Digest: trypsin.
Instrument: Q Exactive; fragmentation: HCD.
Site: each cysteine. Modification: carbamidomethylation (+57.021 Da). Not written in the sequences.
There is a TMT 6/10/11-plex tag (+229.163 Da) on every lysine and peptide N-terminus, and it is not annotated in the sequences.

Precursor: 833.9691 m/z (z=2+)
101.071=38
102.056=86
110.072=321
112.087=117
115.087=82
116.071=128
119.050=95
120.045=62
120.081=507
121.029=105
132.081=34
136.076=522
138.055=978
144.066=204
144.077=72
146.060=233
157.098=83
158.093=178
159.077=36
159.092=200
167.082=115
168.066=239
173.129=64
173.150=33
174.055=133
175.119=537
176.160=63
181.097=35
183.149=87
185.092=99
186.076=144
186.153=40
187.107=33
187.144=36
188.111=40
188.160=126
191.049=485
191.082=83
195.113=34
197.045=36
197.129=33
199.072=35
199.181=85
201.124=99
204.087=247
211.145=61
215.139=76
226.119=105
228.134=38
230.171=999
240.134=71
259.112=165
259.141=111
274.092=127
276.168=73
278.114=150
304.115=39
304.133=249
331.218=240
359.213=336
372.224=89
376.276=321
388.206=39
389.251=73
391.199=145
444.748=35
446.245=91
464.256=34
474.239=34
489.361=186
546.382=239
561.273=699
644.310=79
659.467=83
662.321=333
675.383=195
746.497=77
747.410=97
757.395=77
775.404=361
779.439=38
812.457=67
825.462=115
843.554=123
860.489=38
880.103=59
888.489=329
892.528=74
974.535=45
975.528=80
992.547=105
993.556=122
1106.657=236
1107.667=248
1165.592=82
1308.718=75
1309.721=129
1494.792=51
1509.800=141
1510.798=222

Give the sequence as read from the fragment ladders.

Neutral mass 1665.924 Da (precursor m/z 833.9691, 2+).

We read the y series from the C-terminus, starting from water plus a proton (19.018):
y1 175.119: +156.101 = R
y2 276.168: +101.049 = T
y3 389.251: +113.083 = L/I
y? 779.439: +390.188 = residues not identified by this step
y? 892.528: +113.089 = L/I
y? 1106.657: +214.129 = maybe L/I + T; order not shown
y? 1308.718: +202.061 = maybe A + M, or D + S; order not shown
Spacing between the final y ion and MH+: 358.21 = E with the terminal +229.16

Series: b; read from: N-terminus; start: a proton (1.007):
b1 359.213: +358.206 = E with the terminal +229.16
b2 446.245: +87.032 = S
b3 561.273: +115.028 = D
b4 662.321: +101.048 = T
b5 775.404: +113.083 = L/I
b6 888.489: +113.085 = L/I
b7 975.528: +87.039 = S
b8 1165.592: +190.064 = W(+3.99)

Between the cleavages of b 1165.592 and y 389.251, by the precursor mass: 113.10 = L/I

This spectrum was matched to ESDTLLSW[Trp->Kynurenin]ILTR, which has a computed mass of 1665.914 Da. The mass differences alone cannot distinguish L from I.

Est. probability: 90%
Fragment matches:
102.056: immonium E
112.087: immonium R-NH3
158.093: y1-NH3
159.092: immonium W
175.119: y1
230.171: cleaved tag
259.141: y2-NH3
276.168: y2
304.115: int SDT
331.218: a1
359.213: b1
372.224: y3-NH3
389.251: y3
391.199: int LSW[Trp->Kynurenin]
446.245: b2
561.273: b3
644.310: b4-H2O
662.321: b4
675.383: y5-NH3
747.410: a5
757.395: b5-H2O
775.404: b5
779.439: y6
860.489: a6
888.489: b6
892.528: y7
975.528: b7
1106.657: y9
1107.667: y9 iso1
1165.592: b8
1308.718: y11